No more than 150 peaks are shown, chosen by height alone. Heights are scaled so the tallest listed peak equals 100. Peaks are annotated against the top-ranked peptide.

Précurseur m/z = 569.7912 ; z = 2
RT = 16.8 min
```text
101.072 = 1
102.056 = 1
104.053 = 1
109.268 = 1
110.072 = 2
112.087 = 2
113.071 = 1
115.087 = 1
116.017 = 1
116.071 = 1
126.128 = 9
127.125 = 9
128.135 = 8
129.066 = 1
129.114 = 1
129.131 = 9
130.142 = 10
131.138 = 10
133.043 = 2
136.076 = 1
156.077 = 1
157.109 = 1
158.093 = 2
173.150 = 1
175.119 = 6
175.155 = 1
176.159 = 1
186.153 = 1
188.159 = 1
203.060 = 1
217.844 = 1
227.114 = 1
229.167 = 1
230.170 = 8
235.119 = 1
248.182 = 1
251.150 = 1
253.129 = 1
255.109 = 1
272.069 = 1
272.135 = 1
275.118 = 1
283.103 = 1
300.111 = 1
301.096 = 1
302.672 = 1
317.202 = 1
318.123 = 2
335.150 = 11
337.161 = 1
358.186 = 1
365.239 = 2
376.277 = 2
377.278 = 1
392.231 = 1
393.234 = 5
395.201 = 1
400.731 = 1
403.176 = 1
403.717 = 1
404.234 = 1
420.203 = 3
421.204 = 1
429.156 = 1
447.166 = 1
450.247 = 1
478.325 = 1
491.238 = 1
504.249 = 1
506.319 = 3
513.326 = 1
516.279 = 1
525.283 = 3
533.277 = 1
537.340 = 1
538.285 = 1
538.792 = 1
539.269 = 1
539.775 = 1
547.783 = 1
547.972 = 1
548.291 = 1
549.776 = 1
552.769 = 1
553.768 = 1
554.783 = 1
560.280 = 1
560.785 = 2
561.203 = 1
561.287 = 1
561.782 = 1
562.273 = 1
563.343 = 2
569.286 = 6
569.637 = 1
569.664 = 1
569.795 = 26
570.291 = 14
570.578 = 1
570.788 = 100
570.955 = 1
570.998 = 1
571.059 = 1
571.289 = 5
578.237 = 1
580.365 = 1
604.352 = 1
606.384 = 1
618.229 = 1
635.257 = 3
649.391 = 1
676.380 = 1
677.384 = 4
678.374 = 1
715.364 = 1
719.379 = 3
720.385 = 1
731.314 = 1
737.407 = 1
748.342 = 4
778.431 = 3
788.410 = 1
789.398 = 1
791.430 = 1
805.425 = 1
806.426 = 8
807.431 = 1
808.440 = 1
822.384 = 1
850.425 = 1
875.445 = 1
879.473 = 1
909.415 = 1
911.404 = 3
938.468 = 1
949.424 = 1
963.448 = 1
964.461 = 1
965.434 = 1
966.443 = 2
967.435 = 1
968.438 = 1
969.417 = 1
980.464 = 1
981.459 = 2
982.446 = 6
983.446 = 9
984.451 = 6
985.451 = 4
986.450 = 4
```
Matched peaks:
* 175.119 = y(1)
* 420.203 = y(3)
* 822.384 = y(7)
* 317.202 = b(1)
* 404.234 = b(2)
* 604.352 = b(4)
* 719.379 = b(5)
* 850.425 = b(6)
* 964.461 = b(7)
* 157.109 = y(1)-H2O
* 158.093 = y(1)-NH3
* 272.135 = y(2)-NH3
* 403.176 = y(3)-NH3
* 560.785 = precursor-H2O++
* 569.795 = precursor++
* 104.053 = imm M
* 112.087 = imm R-NH3
* 129.114 = imm R
* 230.170 = whole tag
* 126.128 = reporter ion
* 127.125 = reporter ion
* 128.135 = reporter ion
* 129.131 = reporter ion
* 130.142 = reporter ion
* 131.138 = reporter ion
* 421.204 = y(3) iso1
* 561.287 = precursor-H2O++ iso1
* 720.385 = b(5) iso1
Best candidate: (tmt)-SSSLDMNR, very likely
Error: +2.4 ppm
Intensity explained: 31%
Backbone bonds with an ion: 6 of 7
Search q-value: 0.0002
Precursor neutral mass: 1137.568 Da
Likely also present: (tmt)-YIGNEC(cam)R, 2+, precursor 570.79. Ions: y(2) 335.150, b(2) 506.319, b(3) 563.343, y(4) 578.237, y(5) 635.257, b(4) 677.384, y(6) 748.342, b(5) 806.426

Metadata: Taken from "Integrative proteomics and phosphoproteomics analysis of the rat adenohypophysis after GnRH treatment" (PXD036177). Sample from Rattus norvegicus. Digestion: trypsin. These are HCD spectra acquired on Q Exactive HF.